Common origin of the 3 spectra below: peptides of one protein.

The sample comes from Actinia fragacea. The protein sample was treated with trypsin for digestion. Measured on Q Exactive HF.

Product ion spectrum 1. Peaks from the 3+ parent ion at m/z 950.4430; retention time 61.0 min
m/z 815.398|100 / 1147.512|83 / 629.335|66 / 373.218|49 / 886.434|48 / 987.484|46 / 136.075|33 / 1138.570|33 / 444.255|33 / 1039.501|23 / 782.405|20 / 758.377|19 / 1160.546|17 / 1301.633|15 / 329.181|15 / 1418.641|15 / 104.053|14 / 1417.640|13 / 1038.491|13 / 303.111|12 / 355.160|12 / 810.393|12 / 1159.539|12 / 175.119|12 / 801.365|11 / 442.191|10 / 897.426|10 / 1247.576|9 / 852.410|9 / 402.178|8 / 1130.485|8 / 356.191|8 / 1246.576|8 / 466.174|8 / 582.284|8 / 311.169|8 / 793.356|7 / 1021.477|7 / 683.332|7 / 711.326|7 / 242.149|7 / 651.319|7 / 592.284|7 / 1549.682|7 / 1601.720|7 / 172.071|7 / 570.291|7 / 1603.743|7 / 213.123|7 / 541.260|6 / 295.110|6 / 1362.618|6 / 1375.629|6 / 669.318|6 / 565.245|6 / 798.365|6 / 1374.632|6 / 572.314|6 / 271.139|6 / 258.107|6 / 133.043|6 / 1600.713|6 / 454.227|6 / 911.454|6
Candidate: AGISPEQVQEVYMGNVC[Carbamidomethyl]TAGEGQAPTR
ID confidence: 99%
Runners-up: nothing close
Peak labels:
m/z 815.398|100 y8 / 1147.512|83 y11 / 629.335|66 y6 / 373.218|49 y3 / 886.434|48 y9 / 987.484|46 y10 / 136.075|33 imm(Y) / 1138.570|33 b11 / 444.255|33 y4 / 1039.501|23 b10 / 782.405|20 b8 / 758.377|19 y7 / 1160.546|17 unknown / 1301.633|15 b12 / 329.181|15 b4 / 1418.641|15 y14 iso1 / 104.053|14 imm(M) / 1417.640|13 y14 / 1038.491|13 unknown / 303.111|12 MGN internal / 355.160|12 PEQ internal / 810.393|12 unknown / 1159.539|12 unknown / 175.119|12 y1 / 801.365|11 unknown / 442.191|10 SPEQ internal / 897.426|10 unknown / 1247.576|9 y12 iso1 / 852.410|9 unknown / 402.178|8 MGNV internal / 1130.485|8 y11-NH3 / 356.191|8 y3-NH3 / 1246.576|8 y12 / 466.174|8 YMGN internal / 582.284|8 PEQVQ internal / 311.169|8 b4-H2O / 793.356|7 unknown / 1021.477|7 unknown / 683.332|7 b7 / 711.326|7 PEQVQE internal / 242.149|7 b3 / 651.319|7 unknown / 592.284|7 unknown / 1549.682|7 unknown / 1601.720|7 unknown / 172.071|7 GN internal / 570.291|7 unknown / 1603.743|7 b15 / 213.123|7 unknown / 541.260|6 unknown / 295.110|6 YM internal / 1362.618|6 unknown / 1375.629|6 unknown / 669.318|6 unknown / 565.245|6 unknown / 798.365|6 y8-NH3 / 1374.632|6 unknown / 572.314|6 y5 / 271.139|6 GNV internal / 258.107|6 EQ internal / 133.043|6 imm(C(cam)) / 1600.713|6 unknown / 454.227|6 PEQV internal / 911.454|6 unknown

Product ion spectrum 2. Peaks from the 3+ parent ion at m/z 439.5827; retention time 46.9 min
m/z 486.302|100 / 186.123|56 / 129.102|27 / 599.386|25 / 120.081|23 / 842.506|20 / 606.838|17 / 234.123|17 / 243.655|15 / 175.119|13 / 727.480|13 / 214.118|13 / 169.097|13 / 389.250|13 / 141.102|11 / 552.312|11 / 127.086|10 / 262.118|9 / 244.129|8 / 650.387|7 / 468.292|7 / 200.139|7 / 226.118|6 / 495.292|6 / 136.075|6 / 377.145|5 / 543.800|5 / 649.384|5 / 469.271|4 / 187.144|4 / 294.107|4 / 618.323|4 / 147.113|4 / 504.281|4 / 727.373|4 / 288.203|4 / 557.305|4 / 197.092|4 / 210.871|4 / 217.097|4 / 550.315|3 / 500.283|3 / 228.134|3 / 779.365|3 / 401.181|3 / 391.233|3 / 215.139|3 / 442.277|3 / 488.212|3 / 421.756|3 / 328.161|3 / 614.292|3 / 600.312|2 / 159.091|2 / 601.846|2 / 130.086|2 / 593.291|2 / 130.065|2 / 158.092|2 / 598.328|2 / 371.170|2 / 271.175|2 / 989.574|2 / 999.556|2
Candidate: NVNFDKLPTLR
ID confidence: 99%
Runners-up: nothing close
Peak labels:
m/z 486.302|100 y4 / 186.123|56 a2 / 129.102|27 unknown / 599.386|25 y5 / 120.081|23 imm(F) / 842.506|20 y7 / 606.838|17 unknown / 234.123|17 NF-CO internal / 243.655|15 y4^2 / 175.119|13 y1 / 727.480|13 y6 / 214.118|13 b2 / 169.097|13 unknown / 389.250|13 y3 / 141.102|11 unknown / 552.312|11 y9^2 / 127.086|10 unknown / 262.118|9 NF internal / 244.129|8 DK internal / 650.387|7 unknown / 468.292|7 y4-H2O / 200.139|7 unknown / 226.118|6 unknown / 495.292|6 y8^2 / 136.075|6 unknown / 377.145|5 NFD internal / 543.800|5 y9-NH3^2 / 649.384|5 unknown / 469.271|4 y4-NH3 / 187.144|4 TL-CO internal / 294.107|4 unknown / 618.323|4 unknown / 147.113|4 unknown / 504.281|4 FDKL internal / 727.373|4 unknown / 288.203|4 y2 / 557.305|4 unknown / 197.092|4 b2-NH3 / 210.871|4 unknown / 217.097|4 unknown / 550.315|3 unknown / 500.283|3 unknown / 228.134|3 unknown / 779.365|3 unknown / 401.181|3 unknown / 391.233|3 unknown / 215.139|3 TL internal / 442.277|3 unknown / 488.212|3 unknown / 421.756|3 y7^2 / 328.161|3 b3 / 614.292|3 unknown / 600.312|2 unknown / 159.091|2 unknown / 601.846|2 y10^2 / 130.086|2 unknown / 593.291|2 unknown / 130.065|2 unknown / 158.092|2 y1-NH3 / 598.328|2 unknown / 371.170|2 unknown / 271.175|2 y2-NH3 / 989.574|2 y8 / 999.556|2 unknown

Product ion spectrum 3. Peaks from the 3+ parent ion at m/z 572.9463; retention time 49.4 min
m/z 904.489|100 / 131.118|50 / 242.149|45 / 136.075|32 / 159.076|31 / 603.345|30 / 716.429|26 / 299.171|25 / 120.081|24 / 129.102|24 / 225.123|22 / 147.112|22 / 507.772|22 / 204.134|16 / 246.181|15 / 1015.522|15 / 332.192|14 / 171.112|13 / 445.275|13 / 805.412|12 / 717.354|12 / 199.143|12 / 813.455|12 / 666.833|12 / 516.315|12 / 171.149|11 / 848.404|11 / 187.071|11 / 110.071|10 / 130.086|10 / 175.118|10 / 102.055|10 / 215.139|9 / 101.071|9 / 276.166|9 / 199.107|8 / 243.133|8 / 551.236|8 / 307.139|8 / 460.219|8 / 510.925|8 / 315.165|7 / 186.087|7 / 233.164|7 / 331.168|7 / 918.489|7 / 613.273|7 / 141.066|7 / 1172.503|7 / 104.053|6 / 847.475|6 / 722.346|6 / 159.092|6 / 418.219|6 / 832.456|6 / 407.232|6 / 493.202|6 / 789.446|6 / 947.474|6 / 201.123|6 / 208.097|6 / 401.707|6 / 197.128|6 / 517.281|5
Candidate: DAPTYGGHLMEDAIVK
ID confidence: 99%
Runners-up: nothing close
Peak labels:
m/z 904.489|100 unknown / 131.118|50 unknown / 242.149|45 unknown / 136.075|32 imm(Y) / 159.076|31 a2 / 603.345|30 unknown / 716.429|26 unknown / 299.171|25 unknown / 120.081|24 unknown / 129.102|24 y1-H2O / 225.123|22 unknown / 147.112|22 y1 / 507.772|22 unknown / 204.134|16 unknown / 246.181|15 y2 / 1015.522|15 unknown / 332.192|14 unknown / 171.112|13 unknown / 445.275|13 unknown / 805.412|12 y7 / 717.354|12 y13^2 / 199.143|12 unknown / 813.455|12 unknown / 666.833|12 y12^2 / 516.315|12 unknown / 171.149|11 unknown / 848.404|11 unknown / 187.071|11 b2 / 110.071|10 imm(H) / 130.086|10 y1-NH3 / 175.118|10 unknown / 102.055|10 imm(E) / 215.139|9 unknown / 101.071|9 unknown / 276.166|9 unknown / 199.107|8 unknown / 243.133|8 unknown / 551.236|8 unknown / 307.139|8 unknown / 460.219|8 unknown / 510.925|8 y14^3 / 315.165|7 unknown / 186.087|7 unknown / 233.164|7 unknown / 331.168|7 unknown / 918.489|7 y8 / 613.273|7 PTYGGH internal / 141.066|7 unknown / 1172.503|7 b11 / 104.053|6 imm(M) / 847.475|6 unknown / 722.346|6 unknown / 159.092|6 unknown / 418.219|6 unknown / 832.456|6 unknown / 407.232|6 unknown / 493.202|6 unknown / 789.446|6 unknown / 947.474|6 unknown / 201.123|6 unknown / 208.097|6 unknown / 401.707|6 unknown / 197.128|6 unknown / 517.281|5 unknown

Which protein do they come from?
acetyl-CoA C-acetyltransferase (LOC116304251, A0A6P8IS66, Actinia tenebrosa).

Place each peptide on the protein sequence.
AGISPEQVQEVYMGNVCTAGEGQAPTR (72-98), DAPTYGGHLMEDAIVK (159-174), NVNFDKLPTLR (252-262).

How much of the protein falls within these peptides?
13% of the protein: 54 of 421 residues.